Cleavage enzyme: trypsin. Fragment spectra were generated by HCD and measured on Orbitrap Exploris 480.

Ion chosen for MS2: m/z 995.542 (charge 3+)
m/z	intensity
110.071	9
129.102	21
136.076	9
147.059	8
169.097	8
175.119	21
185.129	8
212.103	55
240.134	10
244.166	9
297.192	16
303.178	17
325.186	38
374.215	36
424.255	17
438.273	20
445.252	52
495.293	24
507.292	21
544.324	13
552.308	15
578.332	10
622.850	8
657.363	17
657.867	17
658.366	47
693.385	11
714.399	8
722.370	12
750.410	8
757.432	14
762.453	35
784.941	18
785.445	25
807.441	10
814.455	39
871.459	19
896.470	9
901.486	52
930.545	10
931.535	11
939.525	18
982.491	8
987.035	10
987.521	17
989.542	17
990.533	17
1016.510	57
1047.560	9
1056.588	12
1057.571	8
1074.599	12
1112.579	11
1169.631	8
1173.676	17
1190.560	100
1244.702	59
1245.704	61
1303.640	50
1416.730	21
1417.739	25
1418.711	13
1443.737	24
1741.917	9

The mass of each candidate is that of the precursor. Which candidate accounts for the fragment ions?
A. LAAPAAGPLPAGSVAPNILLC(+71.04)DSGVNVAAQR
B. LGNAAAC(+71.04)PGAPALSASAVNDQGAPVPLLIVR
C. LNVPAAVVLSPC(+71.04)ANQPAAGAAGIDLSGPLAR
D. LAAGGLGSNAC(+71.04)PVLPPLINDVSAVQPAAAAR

LAAPAAGPLPAGSVAPNILLC(+71.04)DSGVNVAAQR (A).

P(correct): 90%
Explained peaks: int(AP) at 169.097, y1 at 175.119, b2 at 185.129, int(PN) at 212.103, int(AAP) at 240.134, y2 at 303.178, int(PNI) at 325.186, y3 at 374.215, b5 at 424.255, int(PNIL) at 438.273, y4 at 445.252, b6 at 495.293, int(PAAGPL) at 507.292, y5 at 544.324, y6 at 658.366, y7 at 757.432, b9 at 762.453, y8 at 814.455, y9 at 901.486, b11 at 930.545, parent-H2O^3 at 989.542, y10 at 1016.510, b13-H2O at 1056.588, b13 at 1074.599, y11 at 1190.560, b15 at 1244.702, b15 M+1 at 1245.704, y12 at 1303.640, y13 at 1416.730, y13 M+1 at 1417.739